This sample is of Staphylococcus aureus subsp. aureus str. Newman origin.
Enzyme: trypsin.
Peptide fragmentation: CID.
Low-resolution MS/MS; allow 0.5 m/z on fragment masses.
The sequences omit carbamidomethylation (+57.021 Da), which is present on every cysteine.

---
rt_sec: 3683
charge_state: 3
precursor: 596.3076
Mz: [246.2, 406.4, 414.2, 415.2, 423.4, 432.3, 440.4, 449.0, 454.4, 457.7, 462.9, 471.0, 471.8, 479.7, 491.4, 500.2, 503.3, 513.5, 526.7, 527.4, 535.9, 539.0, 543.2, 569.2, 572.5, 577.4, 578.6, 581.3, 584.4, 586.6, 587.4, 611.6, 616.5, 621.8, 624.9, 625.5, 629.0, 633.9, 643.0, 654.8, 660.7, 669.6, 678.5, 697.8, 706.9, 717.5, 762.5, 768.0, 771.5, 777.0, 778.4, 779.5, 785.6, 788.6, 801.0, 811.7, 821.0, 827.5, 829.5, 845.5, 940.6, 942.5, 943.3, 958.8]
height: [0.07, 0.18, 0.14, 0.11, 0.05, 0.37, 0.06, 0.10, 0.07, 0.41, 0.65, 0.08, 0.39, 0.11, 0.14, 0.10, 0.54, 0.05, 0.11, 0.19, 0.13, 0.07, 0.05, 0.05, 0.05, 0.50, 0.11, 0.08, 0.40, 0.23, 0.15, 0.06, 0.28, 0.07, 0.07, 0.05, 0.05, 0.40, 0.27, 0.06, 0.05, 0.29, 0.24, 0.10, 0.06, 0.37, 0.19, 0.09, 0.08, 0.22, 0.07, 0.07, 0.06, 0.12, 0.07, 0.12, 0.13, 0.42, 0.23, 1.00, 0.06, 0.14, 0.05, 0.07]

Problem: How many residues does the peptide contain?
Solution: 18 residues.

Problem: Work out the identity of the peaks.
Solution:
| m/z | ion |
|---|---|
| 246.2 | y2 +VK |
| 432.3 | y4 +GE |
| 503.3 | y5 +A |
| 616.5 | y6 +L |
| 717.5 | y7 +T |
| 788.6 | y8 +A |
| 845.5 | y9 +G |
| 423.4 | y9²⁺ |
| 777.0 | y16²⁺ |
| 829.5 | b8 |
| 942.5 | b9 +L |
| 471.8 | b9²⁺ |
| 535.9 | b11²⁺ +GA |
| 586.6 | b12²⁺ +T |
| 643.0 | b13²⁺ +L |
| 678.5 | b14²⁺ +A |
| 706.9 | b15²⁺ +G |
| 821.0 | b17²⁺ +EV |
| 940.6 | y10-H2O |
| 768.0 | y16-H2O²⁺ |
| 462.9 | b9-H2O²⁺ |
| 491.4 | b10-H2O²⁺ |
| 577.4 | b12-H2O²⁺ |
| 633.9 | b13-H2O²⁺ |
| 669.6 | b14-H2O²⁺ |
| 762.5 | b16-H2O²⁺ |
| 414.2 | y4-H2O or y9-H2O²⁺ |
| 500.2 | b10²⁺ or b5 |

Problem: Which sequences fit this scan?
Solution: AYGAHNNTLGATLAGEVK
Match probability: 0.99
Other possibilities: none

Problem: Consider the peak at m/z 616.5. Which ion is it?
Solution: The signal at m/z 616.5 corresponds to y6, namely the last 6 residues (LAGEVK), charge 1+.